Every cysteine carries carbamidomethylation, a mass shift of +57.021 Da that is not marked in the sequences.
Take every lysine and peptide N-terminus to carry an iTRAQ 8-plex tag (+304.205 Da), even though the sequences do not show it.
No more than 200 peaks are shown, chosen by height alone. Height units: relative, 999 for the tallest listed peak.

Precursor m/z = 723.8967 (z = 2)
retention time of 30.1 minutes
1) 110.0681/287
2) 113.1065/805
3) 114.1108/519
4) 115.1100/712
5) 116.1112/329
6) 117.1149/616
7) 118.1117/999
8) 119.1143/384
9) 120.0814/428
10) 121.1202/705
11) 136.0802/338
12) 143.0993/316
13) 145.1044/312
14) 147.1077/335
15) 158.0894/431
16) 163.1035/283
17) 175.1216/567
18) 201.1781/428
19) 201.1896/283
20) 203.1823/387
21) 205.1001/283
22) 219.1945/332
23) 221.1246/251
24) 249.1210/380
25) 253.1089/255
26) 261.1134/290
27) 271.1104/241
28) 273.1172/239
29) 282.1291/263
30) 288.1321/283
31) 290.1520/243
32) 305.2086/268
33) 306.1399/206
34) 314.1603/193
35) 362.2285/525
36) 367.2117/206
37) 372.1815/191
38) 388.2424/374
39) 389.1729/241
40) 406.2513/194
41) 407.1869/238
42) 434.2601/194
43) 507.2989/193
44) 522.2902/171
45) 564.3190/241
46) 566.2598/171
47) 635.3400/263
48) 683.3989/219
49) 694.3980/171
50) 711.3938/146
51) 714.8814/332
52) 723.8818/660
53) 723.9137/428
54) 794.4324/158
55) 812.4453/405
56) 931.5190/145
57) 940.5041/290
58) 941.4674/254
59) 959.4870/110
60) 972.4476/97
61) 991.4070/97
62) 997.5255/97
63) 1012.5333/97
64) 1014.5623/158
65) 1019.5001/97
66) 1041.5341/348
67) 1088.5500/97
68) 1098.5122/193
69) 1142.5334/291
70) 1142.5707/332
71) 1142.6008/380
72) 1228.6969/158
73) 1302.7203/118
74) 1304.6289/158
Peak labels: 175.1216 [y1 +R]; 635.3400 [y5]; 940.5041 [y8 +GFT]; 1041.5341 [y9 +T]; 406.2513 [b1 +T]; 507.2989 [b2 +T]; 564.3190 [b3 +G]; 711.3938 [b4 +F]; 812.4453 [b5 +T]; 158.0894 [y1-NH3]; 273.1172 [y2-NH3]; 372.1815 [y3-NH3]; 794.4324 [b5-H2O]; 683.3989 [a4]; 714.8814 [parent-H2O²⁺]; 113.1065 [reporter ion]; 114.1108 [reporter ion]; 115.1100 [reporter ion]; 116.1112 [reporter ion]; 117.1149 [reporter ion]; 118.1117 [reporter ion]; 119.1143 [reporter ion]; 121.1202 [reporter ion]
Top hit: TTGFTFVVDR [near certain, 99%]
PTMs: only the fixed ones; Monoisotopic mass: 1445.7821 Da; Error: -2.3 ppm; Bonds covered: 6 of 9; Source protein: Lysocardiolipin acyltransferase 1 (Lclat1, A0ABK0LNG8); Residues: 239-248

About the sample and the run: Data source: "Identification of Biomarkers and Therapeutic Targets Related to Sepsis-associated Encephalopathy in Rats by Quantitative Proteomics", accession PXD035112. Source species: Rattus norvegicus. Recorded for this sample: strain: Sprague-Dawley; material: whole brain tissue; time: 24 h after surgery; mixed groups: cecal ligation and puncture sepsis and sham surgery. enzyme=trypsin. Mass spectrometer: TripleTOF 5600.